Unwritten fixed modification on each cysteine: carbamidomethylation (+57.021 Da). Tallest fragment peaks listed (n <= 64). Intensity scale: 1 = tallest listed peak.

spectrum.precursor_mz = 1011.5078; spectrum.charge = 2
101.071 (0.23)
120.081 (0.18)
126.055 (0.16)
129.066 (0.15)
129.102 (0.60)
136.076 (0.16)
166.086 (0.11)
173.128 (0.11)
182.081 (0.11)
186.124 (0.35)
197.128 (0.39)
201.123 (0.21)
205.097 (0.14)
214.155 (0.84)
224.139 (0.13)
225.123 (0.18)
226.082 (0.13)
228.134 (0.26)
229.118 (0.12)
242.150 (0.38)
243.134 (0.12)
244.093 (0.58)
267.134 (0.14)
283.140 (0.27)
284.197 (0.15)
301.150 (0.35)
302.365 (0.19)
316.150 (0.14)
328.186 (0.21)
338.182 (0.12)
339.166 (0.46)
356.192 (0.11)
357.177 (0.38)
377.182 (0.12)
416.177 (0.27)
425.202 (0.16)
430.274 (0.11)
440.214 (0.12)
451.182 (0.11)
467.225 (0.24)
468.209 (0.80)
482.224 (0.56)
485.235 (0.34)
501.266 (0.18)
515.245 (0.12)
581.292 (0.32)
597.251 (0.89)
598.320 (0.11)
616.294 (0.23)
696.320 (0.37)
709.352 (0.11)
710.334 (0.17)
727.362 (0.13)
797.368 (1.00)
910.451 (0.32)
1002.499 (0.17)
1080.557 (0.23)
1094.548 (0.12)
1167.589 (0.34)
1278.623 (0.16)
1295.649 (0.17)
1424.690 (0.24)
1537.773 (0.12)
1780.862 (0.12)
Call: QINELEQSGLITVDGKDY (confident)
Precursor mass error: +2.8 ppm; Intensity explained: 78%; Observed mass: 2021.001 Da
Marked peaks: 182.08 = y1, 425.20 = y3, 482.22 = y4, 597.25 = y5, 696.32 = y6, 797.37 = y7, 910.45 = y8, 1080.56 = y10, 1167.59 = y11, 1295.65 = y12, 1424.69 = y13, 1537.77 = y14, 1780.86 = y16, 242.15 = b2, 356.19 = b3, 485.24 = b4, 598.32 = b5, 727.36 = b6, 1278.62 = y12-NH3, 224.14 = b2-H2O, 225.12 = b2-NH3, 338.18 = b3-H2O, 339.17 = b3-NH3, 467.23 = b4-H2O, 468.21 = b4-NH3, 581.29 = b5-NH3, 709.35 = b6-H2O, 710.33 = b6-NH3, 1094.55 = b10-H2O, 101.07 = a1, 214.16 = a2, 1002.50 = prec-H2O++, 173.13 = int TV-CO, 186.12 = int GK, 201.12 = int TV, 226.08 = int NE-H2O, 228.13 = int IN, 243.13 = int EL, 244.09 = int NE, 284.20 = int GLI, 301.15 = int DGK, 316.15 = int TVD, 357.18 = int INE, 416.18 = int DGKD, 136.08 = imm(Y)

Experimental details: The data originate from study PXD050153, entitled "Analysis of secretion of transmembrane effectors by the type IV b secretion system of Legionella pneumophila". The biological material was derived from Legionella pneumophila. Peptides were generated by digestion with trypsin. The instrument was Q Exactive, and the fragmentation method was HCD.